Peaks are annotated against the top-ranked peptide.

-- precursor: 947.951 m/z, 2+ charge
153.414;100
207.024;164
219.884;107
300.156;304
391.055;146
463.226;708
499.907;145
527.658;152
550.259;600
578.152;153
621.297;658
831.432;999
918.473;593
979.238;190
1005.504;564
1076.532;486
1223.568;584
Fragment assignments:
463.23: y4
550.26: y5
621.30: y6
831.43: y8
918.47: y9
1005.50: y10
1076.53: y11
1223.57: y12
300.16: b3
Shortlist:
  ALDMLQM(ox)ASSPIASSSNR, secure
Mods: oxidation on M7
Chemical formula: C76H131N23O29S2
Bond coverage: 9 of 17
Protein match: Protein FAM161B (FAM161B, Q96MY7)
Measured neutral mass: 1893.887 Da
Order not shown by the fragments: A1-D3, M4-Q6, P11-I12, S15-R18

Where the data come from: The sample was obtained from Homo sapiens. Protein digestion was performed with trypsin. Spectra were acquired by HCD fragmentation.